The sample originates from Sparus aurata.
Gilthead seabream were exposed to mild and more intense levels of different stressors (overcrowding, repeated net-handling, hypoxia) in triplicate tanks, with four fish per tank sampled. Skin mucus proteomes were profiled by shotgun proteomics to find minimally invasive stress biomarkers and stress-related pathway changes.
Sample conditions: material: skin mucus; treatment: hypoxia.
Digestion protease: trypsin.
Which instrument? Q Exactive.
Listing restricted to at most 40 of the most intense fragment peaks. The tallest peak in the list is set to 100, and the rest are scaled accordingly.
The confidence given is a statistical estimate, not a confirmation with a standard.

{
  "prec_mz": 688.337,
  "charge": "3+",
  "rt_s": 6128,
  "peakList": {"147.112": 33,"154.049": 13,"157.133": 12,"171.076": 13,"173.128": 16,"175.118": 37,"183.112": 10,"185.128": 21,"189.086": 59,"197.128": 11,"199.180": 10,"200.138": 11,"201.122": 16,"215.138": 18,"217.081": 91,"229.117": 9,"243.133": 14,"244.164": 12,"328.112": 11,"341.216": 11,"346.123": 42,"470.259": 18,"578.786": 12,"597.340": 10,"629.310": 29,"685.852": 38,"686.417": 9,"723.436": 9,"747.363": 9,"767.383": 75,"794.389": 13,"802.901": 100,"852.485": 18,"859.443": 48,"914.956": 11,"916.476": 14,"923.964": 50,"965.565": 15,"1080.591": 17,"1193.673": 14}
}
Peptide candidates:
1. SEELAYITHSLEEETRR (confidence 99%)
Elemental formula: C87H139N25O33
Monoisotopic mass: 2061.9967 Da
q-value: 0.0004
Protein's organism: Sparus aurata
Observed mass: 2061.989 Da
Stretches of unproven order: S1-E2, H9-R16
Interpreted peaks: 175.118 is y1 +R, 578.786 is y9++, 629.310 is y10++ +T, 685.852 is y11++ +I, 767.383 is y12++ +Y, 802.901 is y13++ +A, 859.443 is y14++ +L, 923.964 is y15++ +E, 217.081 is b2 +SE, 346.123 is b3 +E, 794.389 is y13-NH3++, 914.956 is y15-H2O++, 328.112 is b3-H2O, 189.086 is a2, 157.133 is internal LA-CO, 173.128 is internal SL-CO, 183.112 is internal SL-H2O, 185.128 is internal LA, 197.128 is internal IT-H2O, 201.122 is internal SL, 215.138 is internal IT, 243.133 is internal EL